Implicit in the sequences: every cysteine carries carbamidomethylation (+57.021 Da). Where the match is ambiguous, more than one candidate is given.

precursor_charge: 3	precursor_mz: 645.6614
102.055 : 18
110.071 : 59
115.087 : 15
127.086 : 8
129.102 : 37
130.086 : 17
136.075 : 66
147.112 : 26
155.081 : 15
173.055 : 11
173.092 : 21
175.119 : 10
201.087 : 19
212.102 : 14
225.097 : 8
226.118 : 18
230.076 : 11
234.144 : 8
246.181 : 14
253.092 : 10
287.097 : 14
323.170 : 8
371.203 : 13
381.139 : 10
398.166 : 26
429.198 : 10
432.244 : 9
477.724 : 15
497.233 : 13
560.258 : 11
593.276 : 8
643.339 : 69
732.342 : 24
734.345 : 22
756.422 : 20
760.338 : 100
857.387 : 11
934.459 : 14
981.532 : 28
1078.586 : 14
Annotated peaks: 147.112 y1+ +K, 246.181 y2+ +V, 432.244 y4+ +GE, 643.339 y6+ +PN, 756.422 y7+ +L, 981.532 y9+ +PQ, 1078.586 y10+ +P, 201.087 b2+ +AE, 760.338 b7+, 857.387 b8+ +P, 429.198 b8++, 477.724 b9++ +P, 129.102 y1-H2O+, 130.086 y1-NH3+, 173.092 a2+, 732.342 a7+, 127.086 internal-GP-CO, 155.081 internal-GP, 212.102 internal-PN, 226.118 internal-PQ, 323.170 internal-PPQ, 398.166 internal-PNGE, 497.233 internal-PNGEV, 102.055 immonium E
Candidates, best first: {"AEVRSCGPPPQLPNGEVK": "99%"}
Theoretical neutral mass: 1933.9680 Da
Explained intensity: 66%
Cleavages seen: 9 of 17
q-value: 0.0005
Neutral mass: 1933.962 Da
Residues whose order the peaks leave open: A1-E2, V3-G7, P10-Q11, P13-N14, G15-E16
Probably co-isolated: DGGGASLAEYHSK/2 at m/z 646.30, with 173.055 b2+, 230.076 b3+, 234.144 y2+, 287.097 b4+, 371.203 y3+, 734.345 y6+, 934.459 y8+

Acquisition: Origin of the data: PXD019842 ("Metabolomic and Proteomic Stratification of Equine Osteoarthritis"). The sample was taken from Equus caballus. Sample details: material: synovial fluid; extract: ProteoMiner depleted. Digestion was done with trypsin. Source instrument: Q Exactive.